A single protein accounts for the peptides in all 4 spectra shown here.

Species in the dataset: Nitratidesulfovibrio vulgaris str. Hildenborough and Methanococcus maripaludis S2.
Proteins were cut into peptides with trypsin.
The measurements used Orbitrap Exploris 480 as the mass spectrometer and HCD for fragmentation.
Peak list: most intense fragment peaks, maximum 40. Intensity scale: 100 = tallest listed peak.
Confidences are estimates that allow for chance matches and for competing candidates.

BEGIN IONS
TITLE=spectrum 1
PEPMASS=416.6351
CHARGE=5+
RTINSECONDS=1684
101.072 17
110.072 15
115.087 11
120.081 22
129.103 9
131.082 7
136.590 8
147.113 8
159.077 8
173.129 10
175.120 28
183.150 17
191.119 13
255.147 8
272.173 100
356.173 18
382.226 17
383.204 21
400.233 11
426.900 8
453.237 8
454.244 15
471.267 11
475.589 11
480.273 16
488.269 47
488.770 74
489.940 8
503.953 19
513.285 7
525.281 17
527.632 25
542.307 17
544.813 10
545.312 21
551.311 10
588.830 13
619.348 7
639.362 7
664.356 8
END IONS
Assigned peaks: 175.120 y1, 272.173 y2, 136.590 y2^2, 400.233 y3, 471.267 y4, 542.307 y5, 356.173 b3, 639.362 b6, 453.237 b8^2, 664.356 b11^2, 475.589 b12^3, 513.285 b13^3, 255.147 y2-NH3, 383.204 y3-NH3, 454.244 y4-NH3, 525.281 y5-NH3, 191.119 a2, 101.072 Q immonium, 110.072 H immonium, 120.081 F immonium
Shortlist:
1. AFHVLAHEFKFPIAAQPR 99%

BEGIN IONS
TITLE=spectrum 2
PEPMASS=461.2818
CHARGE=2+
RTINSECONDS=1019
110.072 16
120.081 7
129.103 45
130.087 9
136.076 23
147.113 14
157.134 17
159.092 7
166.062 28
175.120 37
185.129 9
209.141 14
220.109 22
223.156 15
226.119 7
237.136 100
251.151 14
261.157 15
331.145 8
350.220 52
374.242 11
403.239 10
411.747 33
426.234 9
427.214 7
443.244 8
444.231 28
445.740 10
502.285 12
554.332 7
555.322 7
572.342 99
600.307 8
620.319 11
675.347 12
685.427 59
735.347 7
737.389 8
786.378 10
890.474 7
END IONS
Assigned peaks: 147.113 y1, 261.157 y2, 374.242 y3, 572.342 y5, 685.427 y6, 411.747 y7^2, 237.136 b2, 350.220 b3, 129.103 y1-H2O, 130.087 y1-NH3, 554.332 y5-H2O, 209.141 a2, 223.156 int. HI-CO, 251.151 int. HI, 426.234 int. PTLN, 110.072 H immonium
Shortlist:
1. VHIPTLNK 99%

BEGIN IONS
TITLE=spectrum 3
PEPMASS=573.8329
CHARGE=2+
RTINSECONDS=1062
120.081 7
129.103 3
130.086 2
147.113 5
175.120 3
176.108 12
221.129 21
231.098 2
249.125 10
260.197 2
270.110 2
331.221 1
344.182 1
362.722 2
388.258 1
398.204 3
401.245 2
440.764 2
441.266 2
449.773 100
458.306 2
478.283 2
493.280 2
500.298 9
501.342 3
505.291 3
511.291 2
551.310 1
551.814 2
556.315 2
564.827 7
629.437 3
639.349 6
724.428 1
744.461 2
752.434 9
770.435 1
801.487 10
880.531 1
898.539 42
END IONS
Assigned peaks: 147.113 y1, 260.197 y2, 388.258 y3, 501.342 y4, 629.437 y5, 744.461 y6, 801.487 y7, 401.245 y7^2, 898.539 y8, 449.773 y8^2, 500.298 y9^2, 249.125 b2, 129.103 y1-H2O, 130.086 y1-NH3, 880.531 y8-H2O, 440.764 y8-H2O^2, 221.129 a2, 564.827 p-H2O^2, 270.110 int. PGD, 398.204 int. PGDK, 511.291 int. PGDKL, 639.349 int. PGDKLQ, 120.081 F immonium, 441.266 y8-H2O^2+i
Shortlist:
1. FTPGDKLQIK 99%

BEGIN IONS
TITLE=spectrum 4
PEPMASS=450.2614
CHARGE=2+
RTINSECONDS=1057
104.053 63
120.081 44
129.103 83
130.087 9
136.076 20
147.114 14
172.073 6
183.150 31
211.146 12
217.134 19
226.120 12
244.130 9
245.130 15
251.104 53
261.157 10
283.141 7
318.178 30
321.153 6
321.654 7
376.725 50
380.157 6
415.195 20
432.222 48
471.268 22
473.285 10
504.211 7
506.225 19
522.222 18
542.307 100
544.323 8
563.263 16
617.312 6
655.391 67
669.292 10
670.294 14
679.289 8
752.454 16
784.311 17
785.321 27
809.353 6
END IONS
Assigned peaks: 471.268 y4, 542.307 y5, 655.391 y6, 752.454 y7, 376.725 y7^2, 245.130 b2, 217.134 a2, 120.081 F immonium
Shortlist:
1. FPIAAQPR 99%
Probable second peptide in the scan: DYKDFDMNGNK, charge 3, m/z 449.53; its peaks: 147.114 y1, 261.157 y2, 318.178 y3, 432.222 y4, 522.222 b4, 563.263 y5, 669.292 b5

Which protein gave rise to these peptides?
PilZ domain-containing protein (DVU_0240, Q72FH3, Nitratidesulfovibrio vulgaris).

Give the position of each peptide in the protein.
AFHVLAHEFKFPIAAQPR (46-63), FPIAAQPR (56-63), FTPGDKLQIK (84-93), VHIPTLNK (94-101).

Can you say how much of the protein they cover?
Covered residues: 36/165 (22%).